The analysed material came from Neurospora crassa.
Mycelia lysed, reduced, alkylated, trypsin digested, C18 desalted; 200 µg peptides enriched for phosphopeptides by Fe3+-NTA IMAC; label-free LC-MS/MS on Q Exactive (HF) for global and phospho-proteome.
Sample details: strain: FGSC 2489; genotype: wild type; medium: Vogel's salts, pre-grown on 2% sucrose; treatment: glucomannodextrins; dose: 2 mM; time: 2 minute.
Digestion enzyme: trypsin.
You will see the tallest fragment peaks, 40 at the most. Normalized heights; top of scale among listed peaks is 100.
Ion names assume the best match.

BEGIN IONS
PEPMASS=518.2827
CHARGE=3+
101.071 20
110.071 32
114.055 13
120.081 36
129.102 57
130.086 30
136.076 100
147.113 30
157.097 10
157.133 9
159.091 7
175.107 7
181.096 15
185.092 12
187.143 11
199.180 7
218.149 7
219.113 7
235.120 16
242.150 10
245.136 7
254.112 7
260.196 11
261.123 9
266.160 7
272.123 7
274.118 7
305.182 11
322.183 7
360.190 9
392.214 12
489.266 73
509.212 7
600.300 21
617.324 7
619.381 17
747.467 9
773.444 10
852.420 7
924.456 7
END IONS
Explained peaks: y1 +K 147.113; y2 +A 218.149; y3 +S 305.182; y4 +S 392.214; y5 +P 489.266; y5²⁺ 245.136; y6 +Q 617.324; b7 773.444; y1-H2O 129.102; y1-NH3 130.086; y6-NH3 600.300; internal-PS-CO 157.097; internal-PS 185.092; internal-FA 219.113; internal-PSS-H2O 254.112; internal-PSS 272.123; imm. Q 101.071; imm. F 120.081; imm. Y 136.076
Hits:
* LKELFAAYQPSSAK - 0.99
Mods: none | Explained intensity: 67% | Cleavages seen: 7 of 13 | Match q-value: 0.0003